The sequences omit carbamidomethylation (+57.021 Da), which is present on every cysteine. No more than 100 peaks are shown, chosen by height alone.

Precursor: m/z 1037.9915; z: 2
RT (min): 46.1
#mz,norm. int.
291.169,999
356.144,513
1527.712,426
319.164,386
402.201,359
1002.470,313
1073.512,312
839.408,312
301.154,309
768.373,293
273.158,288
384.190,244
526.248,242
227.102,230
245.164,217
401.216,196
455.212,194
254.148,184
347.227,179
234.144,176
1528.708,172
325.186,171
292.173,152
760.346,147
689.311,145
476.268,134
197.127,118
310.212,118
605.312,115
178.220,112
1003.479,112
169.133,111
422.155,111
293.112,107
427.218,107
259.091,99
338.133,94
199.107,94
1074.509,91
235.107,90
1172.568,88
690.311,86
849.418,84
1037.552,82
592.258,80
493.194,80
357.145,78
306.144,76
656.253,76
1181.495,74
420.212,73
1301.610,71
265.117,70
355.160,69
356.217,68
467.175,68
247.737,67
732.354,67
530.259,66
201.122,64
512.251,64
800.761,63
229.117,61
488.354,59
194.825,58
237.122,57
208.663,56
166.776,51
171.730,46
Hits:
- (+42.01)-LYTQPEEVAYAYEELSK, probability 85%
- something unlisted, probability 15%
Mods: acetylation on the N-terminus | Monoisotopic mass: 2073.9783 Da | Backbone bonds with an ion: 13 of 16 | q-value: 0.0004 | Protein: Fructose-bisphosphate aldolase (Fjoh_1463, A5FJW7) | Residues: 192-208 | Taxon: Flavobacterium johnsoniae | Order not fixed by the main ion series: L1-Y2, P5-E6, S16-K17
Marked peaks:
  199.107 internal PE-CO
  201.122 internal LS
  227.102 internal PE
  229.117 internal EV
  234.144 y2+
  235.107 internal AY
  237.122 internal YT-CO
  259.091 internal EE
  265.117 internal YT
  291.169 a2+
  292.173 a2+ iso1
  293.112 internal YE
  301.154 b2-H2O+
  306.144 internal AYA
  319.164 b2+
  338.133 internal PEE-H2O
  347.227 y3+
  355.160 internal QPE
  356.144 internal PEE
  357.145 internal PEE iso1
  402.201 b3-H2O+
  420.212 b3+
  422.155 internal YEE
  455.212 internal PEEV
  476.268 y4+
  493.194 internal AYEE
  526.248 internal PEEVA
  530.259 b4-H2O+
  605.312 y5+
  689.311 internal PEEVAY
  690.311 internal PEEVAY iso1
  768.373 y6+
  839.408 y7+
  1002.470 b8+
  1003.479 b8+ iso1
  1073.512 b9+
  1074.509 b9+ iso1
  1172.568 y10+
  1301.610 y11+
  1527.712 y13+
  1528.708 y13+ iso1

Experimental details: Species of origin: Flavobacterium johnsoniae UW101. Conditions of this sample: strain: UW101; material: soluble fraction; extract: SDS-PAGE gel bands, trypsin digest. The protease used was trypsin. Acquisition instrument: Orbitrap Fusion Lumos.